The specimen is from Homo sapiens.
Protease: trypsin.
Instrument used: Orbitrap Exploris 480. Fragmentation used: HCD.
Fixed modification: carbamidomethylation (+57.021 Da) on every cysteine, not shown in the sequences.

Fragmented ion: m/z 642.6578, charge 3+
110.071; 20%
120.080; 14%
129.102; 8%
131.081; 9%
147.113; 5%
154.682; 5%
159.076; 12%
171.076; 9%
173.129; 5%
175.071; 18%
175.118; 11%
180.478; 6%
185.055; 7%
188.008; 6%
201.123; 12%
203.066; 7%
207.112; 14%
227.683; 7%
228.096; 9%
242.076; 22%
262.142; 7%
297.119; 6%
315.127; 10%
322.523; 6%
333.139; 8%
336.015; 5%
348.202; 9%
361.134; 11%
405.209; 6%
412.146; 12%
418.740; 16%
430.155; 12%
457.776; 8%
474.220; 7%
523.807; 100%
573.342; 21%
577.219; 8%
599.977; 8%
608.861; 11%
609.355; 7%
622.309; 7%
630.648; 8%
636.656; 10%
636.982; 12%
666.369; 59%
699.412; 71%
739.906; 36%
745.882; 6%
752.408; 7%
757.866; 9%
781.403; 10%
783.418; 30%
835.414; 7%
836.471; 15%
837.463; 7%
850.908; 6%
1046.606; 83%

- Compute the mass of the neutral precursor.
  It is 1924.952 Da, since (m/z − 1.00728) × 3 gives that value.

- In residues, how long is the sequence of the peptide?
  Peptide length = 18 residues.

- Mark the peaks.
  175.118: y1 +R
699.412: y6
836.471: y7 +H
418.740: y7^2
1046.606: y9 +PL
523.807: y9^2
573.342: y10^2 +V
608.861: y11^2 +A
666.369: y12^2 +N(+0.98)
739.906: y13^2 +F
783.418: y14^2 +S
203.066: b2 +DS
361.134: b4 +GT
185.055: b2-18
242.076: b3-18
430.155: b5-18
577.219: b6-18
175.071: a2
333.139: a4
636.656: precursor-18^3
636.982: precursor-17^3
131.081: int GT-28
159.076: int GT
173.129: int TV-28
201.123: int TV
348.202: int PLH
110.071: imm(H)
120.080: imm(F)

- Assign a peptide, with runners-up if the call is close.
  DSGTSFN(+0.98)AVPLHPNTVLR - 0.98

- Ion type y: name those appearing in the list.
  y1, y6, y7, y9, y10, y11, y12, y13 and y14.

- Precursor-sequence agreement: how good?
  A theoretical m/z of 642.6620 puts the error at -6.6 ppm.

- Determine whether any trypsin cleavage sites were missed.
  None present.

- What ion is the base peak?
  The ion y9^2 accounts for m/z 523.807: the last 9 residues (PLHPNTVLR), charge 2+.